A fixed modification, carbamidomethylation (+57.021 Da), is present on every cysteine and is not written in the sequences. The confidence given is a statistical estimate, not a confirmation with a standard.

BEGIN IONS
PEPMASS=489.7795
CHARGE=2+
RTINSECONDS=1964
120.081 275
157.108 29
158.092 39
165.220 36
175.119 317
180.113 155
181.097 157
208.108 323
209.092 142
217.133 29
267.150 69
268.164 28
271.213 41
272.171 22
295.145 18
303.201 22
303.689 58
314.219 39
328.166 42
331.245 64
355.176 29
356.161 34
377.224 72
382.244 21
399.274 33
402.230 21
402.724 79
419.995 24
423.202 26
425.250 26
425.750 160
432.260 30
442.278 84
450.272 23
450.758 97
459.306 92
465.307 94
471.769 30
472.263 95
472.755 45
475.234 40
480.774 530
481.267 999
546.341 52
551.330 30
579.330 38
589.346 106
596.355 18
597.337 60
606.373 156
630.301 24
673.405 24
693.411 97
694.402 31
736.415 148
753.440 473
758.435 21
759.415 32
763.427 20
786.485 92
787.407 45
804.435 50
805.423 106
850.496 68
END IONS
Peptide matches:
1) QPFFQK[Dimethyl]R - strong
PTMs: dimethylation on K6
Chemical formula: C47H71N13O10
Theoretical neutral mass: 977.5447 Da
Mass error: -0.2 ppm
Share of listed intensity explained: 74%
Cleavages seen: 6 of 6
Measured neutral mass: 977.544 Da
Labelled peaks: y1 = 175.12 | y2 = 331.25 | y3 = 459.31 | y4 = 606.37 | y4(2+) = 303.69 | y5 = 753.44 | y5(2+) = 377.22 | y6 = 850.50 | y6(2+) = 425.75 | b6 = 804.44 | b6(2+) = 402.72 | y1-18 = 157.11 | y1-17 = 158.09 | y2-17 = 314.22 | y3-17 = 442.28 | y4-17 = 589.35 | y5-17 = 736.42 | b2-18 = 208.11 | b2-17 = 209.09 | b3-18 = 355.18 | b3-17 = 356.16 | b5-18 = 630.30 | b6-17 = 787.41 | p-18(2+) = 480.77 | p-17(2+) = 481.27 | int. FF-28 = 267.15 | int. FF = 295.15 | int. FFQ = 423.20 | int. FQK[Dimethyl] = 432.26 | int. FFQK[Dimethyl] = 579.33 | Imm-F = 120.08

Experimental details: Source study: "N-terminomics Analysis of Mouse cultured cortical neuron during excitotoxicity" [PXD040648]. Source species: Mus musculus. The study asks which neuronal proteins are proteolytically processed during glutamate-induced excitotoxicity, using N-terminomics (TAILS) on cultured mouse cortical neurons. Untreated neurons and neurons treated with 100 µM glutamate, with or without 20 µM calpeptin, for 30 or 240 min were differentially dimethyl-labelled and combined 1:1, in three biological replicates. These runs appear to be fractions of a calpeptin plus glutamate, 240 min, replicate 3 mix. Conditions of this sample: strain: C57BL/6; material: primary cortical neurons (embryonic, 7 days in vitro); medium: neurobasal medium with B27; extract: N-terminal peptide enrichment (TAILS); fraction: fraction 2. Proteins were digested with trypsin. Fragmentation: HCD; instrument: LTQ Orbitrap.